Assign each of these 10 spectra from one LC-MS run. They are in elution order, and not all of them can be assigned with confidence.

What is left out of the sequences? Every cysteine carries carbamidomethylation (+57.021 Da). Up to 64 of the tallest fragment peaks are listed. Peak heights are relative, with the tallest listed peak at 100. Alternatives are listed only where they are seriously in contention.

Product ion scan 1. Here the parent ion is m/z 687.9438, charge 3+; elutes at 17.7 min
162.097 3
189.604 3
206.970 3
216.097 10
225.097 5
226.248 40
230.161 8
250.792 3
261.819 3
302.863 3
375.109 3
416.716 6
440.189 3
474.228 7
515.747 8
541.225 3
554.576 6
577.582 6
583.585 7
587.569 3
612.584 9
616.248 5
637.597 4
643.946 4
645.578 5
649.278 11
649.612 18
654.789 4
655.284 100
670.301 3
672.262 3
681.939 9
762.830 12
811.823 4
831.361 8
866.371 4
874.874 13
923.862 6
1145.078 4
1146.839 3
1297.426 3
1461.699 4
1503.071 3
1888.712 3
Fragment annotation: 216.097: b2; 225.097: int. SH; 230.161: y3++; 416.716: y6++; 440.189: b4; 474.228: y7++; 515.747: y8-H3PO4++; 616.248: y14+++; 654.789: y10-H3PO4++; 655.284: precursor-H3PO4+++; 681.939: precursor-H2O+++; 762.830: y12-H3PO4++; 811.823: y12++; 831.361: y13-H3PO4++; 874.874: y14-H3PO4++; 923.862: y14++
Candidate peptides:
- SQSHSEYDT(ph)DEEDRRK: near certain
Theoretical neutral mass: 2060.8073 Da | Precursor mass error: +1.1 ppm | Observed mass: 2060.810 Da

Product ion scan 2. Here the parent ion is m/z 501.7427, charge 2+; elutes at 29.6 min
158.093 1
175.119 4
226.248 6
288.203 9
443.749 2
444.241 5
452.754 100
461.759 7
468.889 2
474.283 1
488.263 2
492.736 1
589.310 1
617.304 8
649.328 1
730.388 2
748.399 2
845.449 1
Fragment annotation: 158.093: y1-NH3; 175.119: y1; 288.203: y2; 452.754: precursor-H3PO4++; 488.263: b4-H3PO4; 492.736: precursor-H2O++; 617.304: b5-H3PO4; 649.328: y5-H3PO4; 730.388: b6-H3PO4; 748.399: y6-H3PO4
Candidate peptides:
- RVYS(ph)EIR: very likely
Theoretical neutral mass: 1001.4695 Da | Precursor mass error: +1.3 ppm | Observed mass: 1001.471 Da

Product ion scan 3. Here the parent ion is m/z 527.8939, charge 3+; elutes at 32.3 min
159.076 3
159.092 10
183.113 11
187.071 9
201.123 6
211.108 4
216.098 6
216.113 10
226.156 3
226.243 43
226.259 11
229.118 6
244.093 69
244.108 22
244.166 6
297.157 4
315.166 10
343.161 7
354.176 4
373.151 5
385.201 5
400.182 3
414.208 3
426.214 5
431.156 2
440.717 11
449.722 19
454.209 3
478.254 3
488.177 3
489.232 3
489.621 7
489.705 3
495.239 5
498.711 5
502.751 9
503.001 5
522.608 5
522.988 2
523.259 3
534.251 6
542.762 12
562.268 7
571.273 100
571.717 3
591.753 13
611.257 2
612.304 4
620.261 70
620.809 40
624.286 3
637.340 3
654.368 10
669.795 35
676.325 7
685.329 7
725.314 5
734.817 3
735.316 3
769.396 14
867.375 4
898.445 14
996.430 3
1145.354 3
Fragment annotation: 159.076: int. GE-CO; 159.092: imm W; 187.071: int. GE; 201.123: int. EV-CO; 211.108: int. EV-H2O; 216.098: a3; 216.113: int. GW-CO; 226.156: y2-H2O; 229.118: int. EV; 244.093: b3; 244.108: int. GW; 244.166: y2; 315.166: a4; 343.161: b4; 373.151: int. GWE; 385.201: y7-H3PO4++; 400.182: b5; 431.156: int. WED; 449.722: y8-H3PO4++; 488.177: int. GWED; 489.705: y8-H2O++; 495.239: precursor-H3PO4+++; 498.711: y8++; 542.762: y9-H3PO4++; 571.273: y10-H3PO4++; 591.753: y9++; 611.257: y10-H2O++; 620.261: y10++; 620.809: y11-H3PO4++; 624.286: y5; 654.368: y6-H3PO4; 669.795: y11++; 685.329: y12-H3PO4++; 725.314: y12-H2O++; 735.316: y6-NH3; 769.396: y7-H3PO4; 867.375: y7; 898.445: y8-H3PO4
Candidate peptides:
- GGEVGWEDQGS(ph)RPK: near certain
Theoretical neutral mass: 1580.6621 Da | Precursor mass error: -1.4 ppm | Observed mass: 1580.660 Da

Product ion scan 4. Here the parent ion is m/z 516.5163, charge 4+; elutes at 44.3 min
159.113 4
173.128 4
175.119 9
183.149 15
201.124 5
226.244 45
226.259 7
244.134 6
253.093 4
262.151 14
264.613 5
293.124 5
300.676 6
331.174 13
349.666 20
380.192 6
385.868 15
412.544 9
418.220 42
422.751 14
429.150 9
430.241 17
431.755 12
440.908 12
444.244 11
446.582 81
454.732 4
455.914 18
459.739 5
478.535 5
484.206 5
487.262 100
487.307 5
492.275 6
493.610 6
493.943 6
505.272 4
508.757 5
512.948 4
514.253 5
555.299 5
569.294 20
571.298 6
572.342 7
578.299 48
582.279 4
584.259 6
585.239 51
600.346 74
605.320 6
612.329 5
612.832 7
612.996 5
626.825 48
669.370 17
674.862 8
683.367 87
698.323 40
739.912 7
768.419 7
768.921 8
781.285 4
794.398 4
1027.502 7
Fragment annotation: 173.128: int. SI-CO; 175.119: y1; 201.124: int. SI; 244.134: y5-H3PO4++; 253.093: int. HD; 262.151: y2; 264.613: y4++; 293.124: y5++; 300.676: y6-H3PO4++; 331.174: y3-H3PO4; 349.666: y6++; 385.868: b10+++; 418.220: b11+++; 429.150: y3; 430.241: y4-H3PO4; 444.244: b4; 454.732: y8++; 455.914: b12+++; 487.262: y5-H3PO4; 493.610: b13+++; 493.943: b13+++ iso1; 569.294: b10-H2O++; 572.342: b5; 578.299: b10++; 584.259: int. PPHHD; 585.239: y5; 600.346: y6-H3PO4; 626.825: b11++; 683.367: b12++; 698.323: y6; 739.912: b13++; 768.419: b14++; 768.921: b14++ iso1
Candidate peptides:
- KSIDKPPHHDPILGVS(ph)SR: very likely
- KSIDKPPHHDPILGVSS(ph)R: long shot
Too few site-determining ions to place the modification firmly.
Theoretical neutral mass: 2062.0361 Da | Precursor mass error: +0.0 ppm | Observed mass: 2062.036 Da

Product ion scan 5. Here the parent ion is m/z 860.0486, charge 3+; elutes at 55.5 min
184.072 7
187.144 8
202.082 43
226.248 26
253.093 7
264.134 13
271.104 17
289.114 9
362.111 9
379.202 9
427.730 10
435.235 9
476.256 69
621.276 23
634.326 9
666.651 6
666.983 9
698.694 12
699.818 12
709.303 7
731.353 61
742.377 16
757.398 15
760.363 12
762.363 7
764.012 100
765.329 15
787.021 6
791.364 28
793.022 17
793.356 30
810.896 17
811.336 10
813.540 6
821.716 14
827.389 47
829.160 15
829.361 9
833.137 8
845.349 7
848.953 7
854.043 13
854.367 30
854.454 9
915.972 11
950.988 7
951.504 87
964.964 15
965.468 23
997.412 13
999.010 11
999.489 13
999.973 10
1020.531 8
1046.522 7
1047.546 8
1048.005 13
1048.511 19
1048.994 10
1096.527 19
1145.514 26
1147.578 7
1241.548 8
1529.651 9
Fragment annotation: 184.072: b2-H2O; 202.082: b2; 271.104: b3-H2O; 289.114: b3; 362.111: int. PPS(ph); 379.202: y6++; 427.730: y7++; 435.235: y3; 476.256: y8++; 709.303: int. PPS(ph)PLH; 742.377: y14-H3PO4++; 757.398: y6; 764.012: y20+++; 765.329: b15-H3PO4++; 791.364: y14++; 793.022: y21+++; 793.356: y21+++ iso1; 827.389: precursor-H3PO4+++; 854.043: precursor-H2O+++; 854.367: precursor-NH3+++; 854.454: y7; 915.972: y17-H3PO4++; 951.504: y8; 964.964: y17++; 965.468: y17++ iso1; 997.412: b9; 1020.531: y9-H3PO4; 1048.005: y19-H3PO4++; 1048.511: y19-H3PO4++ iso1; 1096.527: y20-H3PO4++; 1145.514: y20++; 1529.651: b15-H3PO4
Candidate peptides:
- NSSPPS(ph)PLHPAASHS(ph)PPPPQPYR: likely
- NSSPPS(ph)PLHPAAS(ph)HSPPPPQPYR: long shot
Too few site-determining ions to place the modification firmly.
Observed mass: 2577.124 Da

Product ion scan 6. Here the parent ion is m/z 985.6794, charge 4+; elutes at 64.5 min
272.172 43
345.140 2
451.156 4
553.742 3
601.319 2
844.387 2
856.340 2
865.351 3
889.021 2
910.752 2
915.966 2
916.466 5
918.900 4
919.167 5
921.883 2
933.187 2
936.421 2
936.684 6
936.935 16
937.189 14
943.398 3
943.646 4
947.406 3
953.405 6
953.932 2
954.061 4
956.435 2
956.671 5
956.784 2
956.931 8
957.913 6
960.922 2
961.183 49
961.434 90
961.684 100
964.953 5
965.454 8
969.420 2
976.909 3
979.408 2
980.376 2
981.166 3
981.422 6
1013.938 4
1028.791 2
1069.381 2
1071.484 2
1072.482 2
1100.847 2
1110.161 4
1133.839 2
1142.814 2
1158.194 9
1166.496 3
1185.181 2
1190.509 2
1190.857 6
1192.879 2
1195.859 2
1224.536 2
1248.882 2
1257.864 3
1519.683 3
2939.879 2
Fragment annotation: 272.172: y2; 345.140: int. SEQ; 553.742: y9++; 856.340: y7; 961.183: precursor-H3PO4++++; 961.434: precursor-H3PO4++++ iso1; 961.684: precursor-H3PO4++++ iso2; 964.953: y18-H3PO4++; 965.454: y18-H3PO4++ iso1; 969.420: y8; 981.166: precursor-H2O++++; 981.422: precursor-NH3++++; 1013.938: y18++; 1028.791: b30+++; 1071.484: b31+++
Candidate peptides:
- VASDAADESEHSSEQGQGKPLANS(ph)LSSAHLQSMGT(ph)PR: long shot
- VASDAADESEHSSEQGQGKPLANSLS(ph)SAHLQSMGT(ph)PR: long shot
- VASDAADESEHSSEQGQGKPLANSLSS(ph)AHLQSMGT(ph)PR: long shot
Too few site-determining ions to place the modification firmly.
Observed mass: 3938.688 Da

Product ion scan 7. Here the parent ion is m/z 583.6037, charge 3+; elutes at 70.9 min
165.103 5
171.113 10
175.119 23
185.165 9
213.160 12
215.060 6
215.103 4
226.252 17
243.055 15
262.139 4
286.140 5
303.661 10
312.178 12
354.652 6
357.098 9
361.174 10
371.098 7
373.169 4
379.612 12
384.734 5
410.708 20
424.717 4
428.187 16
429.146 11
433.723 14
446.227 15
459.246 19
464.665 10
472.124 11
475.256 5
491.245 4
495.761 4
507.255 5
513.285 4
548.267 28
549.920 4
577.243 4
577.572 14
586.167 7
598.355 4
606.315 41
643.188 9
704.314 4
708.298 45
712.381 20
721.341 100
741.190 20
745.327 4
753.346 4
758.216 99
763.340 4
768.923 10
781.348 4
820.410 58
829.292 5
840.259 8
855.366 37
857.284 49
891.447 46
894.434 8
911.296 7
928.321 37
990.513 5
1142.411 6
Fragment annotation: 171.113: a2; 262.139: y2; 286.140: b3; 354.652: y6++; 373.169: y3-NH3; 428.187: y7++; 491.245: y4; 548.267: y5; 549.920: y14+++; 708.298: y6; 763.340: b7-H2O; 781.348: b7; 855.366: y7; 894.434: b8
Candidate peptides:
- TPSKIS(ph)SIFCGTQDK: toss-up
- T(ph)PSKISSIFCGTQDK: long shot
- TPSKISS(ph)IFCGTQDK: long shot
- TPS(ph)KISSIFCGTQDK: long shot
Too few site-determining ions to place the modification firmly.
Observed mass: 1747.789 Da

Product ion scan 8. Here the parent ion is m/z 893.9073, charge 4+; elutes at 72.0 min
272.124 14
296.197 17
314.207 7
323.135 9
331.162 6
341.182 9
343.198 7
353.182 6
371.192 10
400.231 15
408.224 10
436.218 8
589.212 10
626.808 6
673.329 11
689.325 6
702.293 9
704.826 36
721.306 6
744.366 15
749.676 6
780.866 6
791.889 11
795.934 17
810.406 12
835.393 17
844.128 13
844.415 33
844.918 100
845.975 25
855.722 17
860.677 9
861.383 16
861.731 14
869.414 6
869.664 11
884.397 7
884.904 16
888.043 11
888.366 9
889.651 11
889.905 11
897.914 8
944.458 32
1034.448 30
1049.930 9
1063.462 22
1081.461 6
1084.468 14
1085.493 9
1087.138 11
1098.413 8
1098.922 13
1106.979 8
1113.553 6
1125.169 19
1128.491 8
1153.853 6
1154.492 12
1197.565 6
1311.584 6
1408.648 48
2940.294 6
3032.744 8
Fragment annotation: 296.197: b3-H2O; 314.207: b3; 331.162: int. DSK; 341.182: int. PDK; 689.325: b13++; 704.826: y13++; 780.866: y15-H2O++; 869.414: precursor-H3PO4++++; 869.664: precursor-H3PO4++++ iso1; 889.651: precursor-NH3++++; 889.905: b18++; 897.914: y17++; 1034.448: y30+++; 1063.462: y31+++; 1087.138: y32+++; 1153.853: y34+++; 1311.584: y12; 1408.648: y13
Candidate peptides:
- ISLASPAETS(ph)PDKGDASASEAVPDVTDSKDTSESK: long shot
- ISLAS(ph)PAETSPDKGDASASEAVPDVTDSKDTSESK: long shot
Too few site-determining ions to place the modification firmly.
Observed mass: 3571.600 Da

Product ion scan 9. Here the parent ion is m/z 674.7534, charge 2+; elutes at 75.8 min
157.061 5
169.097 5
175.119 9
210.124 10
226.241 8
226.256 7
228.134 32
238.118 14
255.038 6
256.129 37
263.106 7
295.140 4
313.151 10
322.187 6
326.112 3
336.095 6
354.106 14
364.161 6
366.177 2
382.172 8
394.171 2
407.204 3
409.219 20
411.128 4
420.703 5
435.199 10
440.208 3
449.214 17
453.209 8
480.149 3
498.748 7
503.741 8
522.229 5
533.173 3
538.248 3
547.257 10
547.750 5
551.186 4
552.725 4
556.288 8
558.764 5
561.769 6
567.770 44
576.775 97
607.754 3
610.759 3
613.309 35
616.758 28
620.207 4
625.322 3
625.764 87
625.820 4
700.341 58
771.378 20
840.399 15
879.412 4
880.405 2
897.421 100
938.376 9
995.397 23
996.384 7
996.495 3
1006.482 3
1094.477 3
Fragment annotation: 157.061: b2-H3PO4; 175.119: y1; 255.038: b2; 256.129: b3-H3PO4; 313.151: b4-H3PO4; 322.187: y2; 326.112: a3; 336.095: b3-H2O; 354.106: b3; 409.219: y3; 411.128: b4; 420.703: y8-H3PO4++; 449.214: y9-H3PO4++; 480.149: b5-H3PO4; 498.748: y10-H3PO4++; 551.186: b6-H3PO4; 556.288: y4; 613.309: y5; 625.764: precursor-H3PO4++; 700.341: y6; 771.378: y7; 840.399: y8-H3PO4; 897.421: y9-H3PO4; 938.376: y8; 995.397: y9; 996.495: y10-H3PO4; 1094.477: y10
Candidate peptides:
- SS(ph)VGS(ph)ASGFSFR: toss-up
- S(ph)SVGS(ph)ASGFSFR: toss-up
Too few site-determining ions to place the modification firmly.
Observed mass: 1347.492 Da

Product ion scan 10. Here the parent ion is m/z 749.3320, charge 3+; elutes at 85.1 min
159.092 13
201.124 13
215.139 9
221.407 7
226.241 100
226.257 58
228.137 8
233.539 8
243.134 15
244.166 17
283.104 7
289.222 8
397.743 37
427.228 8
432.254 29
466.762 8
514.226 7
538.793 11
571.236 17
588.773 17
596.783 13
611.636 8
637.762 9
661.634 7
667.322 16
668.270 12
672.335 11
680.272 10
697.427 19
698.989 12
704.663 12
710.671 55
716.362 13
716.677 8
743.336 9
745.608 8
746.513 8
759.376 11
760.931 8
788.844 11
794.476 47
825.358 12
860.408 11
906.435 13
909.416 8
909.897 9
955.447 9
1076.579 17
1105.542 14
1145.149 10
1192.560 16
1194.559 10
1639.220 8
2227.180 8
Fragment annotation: 201.124: b2; 244.166: y2; 397.743: y8++; 432.254: y9-H3PO4++; 596.783: y12++; 680.272: b6; 697.427: y7; 716.677: precursor-H3PO4+++; 743.336: precursor-H2O+++; 794.476: y8; 1105.542: y11; 1192.560: y12
Candidate peptides:
- LSSS(ph)PQCTLSGSS(ph)PPVGSLPK: likely
- LSS(ph)SPQCTLSGSS(ph)PPVGSLPK: long shot
Too few site-determining ions to place the modification firmly.
Observed mass: 2244.974 Da

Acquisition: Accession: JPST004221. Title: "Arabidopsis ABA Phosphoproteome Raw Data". The material is from Arabidopsis thaliana. The study tracks how the Arabidopsis phosphoproteome responds to abscisic acid over time in shoots and roots. Two-week-old wild-type Col-0 seedlings were treated with 50 µM ABA for 0, 15, 30 and 90 min, with three independent biological replicates per condition. Phosphopeptides enriched by HAMMOC (hydroxy acid-modified metal oxide chromatography); label-free quantification by data-dependent acquisition on a Q Exactive. Recorded for this sample: strain: Col-0; genotype: wild type; material: root; treatment: abscisic acid (ABA); dose: 50 µM; time: 0 min; extract: phosphopeptide enrichment (HAMMOC). The sample was digested using trypsin. Spectra from Q Exactive, fragmentation method HCD.